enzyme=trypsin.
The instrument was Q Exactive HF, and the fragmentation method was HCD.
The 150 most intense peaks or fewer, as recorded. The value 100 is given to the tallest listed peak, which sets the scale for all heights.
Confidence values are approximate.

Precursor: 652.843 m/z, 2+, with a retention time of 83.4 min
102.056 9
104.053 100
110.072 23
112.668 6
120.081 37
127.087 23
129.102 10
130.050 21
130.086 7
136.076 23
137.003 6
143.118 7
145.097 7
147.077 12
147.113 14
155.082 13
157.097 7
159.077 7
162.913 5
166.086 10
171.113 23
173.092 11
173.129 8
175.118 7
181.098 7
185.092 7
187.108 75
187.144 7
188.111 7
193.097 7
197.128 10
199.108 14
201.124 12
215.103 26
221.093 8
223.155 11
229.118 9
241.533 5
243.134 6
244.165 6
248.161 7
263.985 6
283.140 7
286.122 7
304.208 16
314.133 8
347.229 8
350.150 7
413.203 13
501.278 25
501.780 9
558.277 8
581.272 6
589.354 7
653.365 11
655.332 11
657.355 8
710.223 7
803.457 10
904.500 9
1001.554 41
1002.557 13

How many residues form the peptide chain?
12 residues.

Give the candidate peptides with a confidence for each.
ATMPTDVLEVTK (high, 99%)

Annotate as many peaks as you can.
immonium E 102.056, immonium M 104.053, y1-H2O+ 129.102, y1-NH3+ 130.086, a2+ 145.097, y1+ 147.113, b2-H2O+ 155.082, b2+ 173.092, y2+ 248.161, b3-H2O+ 286.122, internal PTD 314.133, y3+ 347.229, internal PTDV 413.203, y9++ 501.278, y9++ 13C 501.780, y5+ 589.354, internal PTDVLE 655.332, y7+ 803.457, y8+ 904.500, y9+ 1001.554, y9+ 13C 1002.557

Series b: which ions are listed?
b2.

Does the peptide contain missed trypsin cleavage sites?
Count: 0.

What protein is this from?
Eukaryotic initiation factor 4A-II (EIF4A2, Q14240), residues 215 to 226.